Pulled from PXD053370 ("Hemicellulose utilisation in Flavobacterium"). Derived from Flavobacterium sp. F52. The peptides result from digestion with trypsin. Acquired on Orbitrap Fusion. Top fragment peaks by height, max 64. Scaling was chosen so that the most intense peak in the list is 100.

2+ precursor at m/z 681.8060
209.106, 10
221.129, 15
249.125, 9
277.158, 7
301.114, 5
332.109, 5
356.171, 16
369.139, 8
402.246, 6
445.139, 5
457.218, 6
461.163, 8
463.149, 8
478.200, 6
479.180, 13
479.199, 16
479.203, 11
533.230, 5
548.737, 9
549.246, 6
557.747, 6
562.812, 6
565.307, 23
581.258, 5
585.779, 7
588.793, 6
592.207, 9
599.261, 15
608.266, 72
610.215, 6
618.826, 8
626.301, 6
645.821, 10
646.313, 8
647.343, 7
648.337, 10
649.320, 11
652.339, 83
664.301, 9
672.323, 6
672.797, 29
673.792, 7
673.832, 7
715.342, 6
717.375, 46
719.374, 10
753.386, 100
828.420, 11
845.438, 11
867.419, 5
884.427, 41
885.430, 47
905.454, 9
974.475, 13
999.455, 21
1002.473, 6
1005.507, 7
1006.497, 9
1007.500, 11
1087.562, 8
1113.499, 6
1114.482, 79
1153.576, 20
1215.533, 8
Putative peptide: FTN(+0.98)DMTSYNIR
Confidence: 85%
Alternatives: FTN(+0.98)DMTSYNLR, probability 15%
I/L variants: identical fragment masses.
PTMs: deamidation on N3
Molecular formula: C58H87N15O21S
Calculated monoisotopic mass: 1361.5922 Da
Error: +3.9 ppm
Share of listed intensity explained: 56%
Bonds covered: 8 of 10
Observed mass: 1361.597 Da
Residues the ladder does not order: N9-R11
Peaks accounted for for the first candidate: y3+ 402.25 | y4+ 565.31 | y5+ 652.34 | y6+ 753.39 | y7+ 884.43 | y8+ 999.46 | y9+ 1114.48 | y9++ 557.75 | y10+ 1215.53 | y10++ 608.27 | b2+ 249.13 | b4+ 479.18 | b5+ 610.22 | y9-H2O++ 548.74 | y10-H2O++ 599.26 | b4-H2O+ 461.16 | b5-H2O+ 592.21 | a2+ 221.13 | p-H2O++ 672.80 | int(TN(+0.98)D) 332.11 | int(TN(+0.98)DM) 463.15